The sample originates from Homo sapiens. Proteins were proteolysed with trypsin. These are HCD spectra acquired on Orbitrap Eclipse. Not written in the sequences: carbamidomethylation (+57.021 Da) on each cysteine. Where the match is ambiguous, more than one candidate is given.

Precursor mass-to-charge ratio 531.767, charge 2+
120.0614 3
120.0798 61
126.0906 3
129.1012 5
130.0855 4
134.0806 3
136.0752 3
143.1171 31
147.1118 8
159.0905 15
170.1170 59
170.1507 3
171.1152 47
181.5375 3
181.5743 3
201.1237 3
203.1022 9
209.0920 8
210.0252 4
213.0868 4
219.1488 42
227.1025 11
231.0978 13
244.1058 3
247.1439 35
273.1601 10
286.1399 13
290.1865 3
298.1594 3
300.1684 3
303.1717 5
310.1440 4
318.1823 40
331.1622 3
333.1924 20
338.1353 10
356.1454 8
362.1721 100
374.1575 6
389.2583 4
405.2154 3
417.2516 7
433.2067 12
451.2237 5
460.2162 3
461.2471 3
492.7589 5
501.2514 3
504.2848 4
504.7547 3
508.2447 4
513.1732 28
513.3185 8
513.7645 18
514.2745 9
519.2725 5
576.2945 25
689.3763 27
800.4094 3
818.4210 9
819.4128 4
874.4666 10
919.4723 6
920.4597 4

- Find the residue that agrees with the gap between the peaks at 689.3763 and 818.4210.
  The observed gap, 129.0447, agrees with the residue mass of glutamate (E), 129.0426.

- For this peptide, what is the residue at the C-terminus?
  K, lysine.

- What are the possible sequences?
  [+42.0106]-TTEIGWWK
How sure: very high, 99%
Alternatives: none found

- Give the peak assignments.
  m/z 689.3763: y5+
m/z 576.2945: y4+
m/z 333.1924: y2+
m/z 159.0905: immonium W
m/z 227.1025: b2-H2O+
m/z 818.4210: y6+
m/z 356.1454: b3-H2O+
m/z 147.1118: y1+
m/z 919.4723: y7+
m/z 374.1575: b3+
m/z 129.1012: y1-H2O+
m/z 519.2725: y3+
m/z 130.0855: y1-NH3+
m/z 800.4094: y6-H2O+

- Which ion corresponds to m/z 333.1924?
  The peak at m/z 333.1924 belongs to y2+, i.e. the last 2 residues (WK), charge 1+.

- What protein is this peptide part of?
  Proline-rich protein 15-like protein (PRR15L, Q9BU68), residues 2 to 9.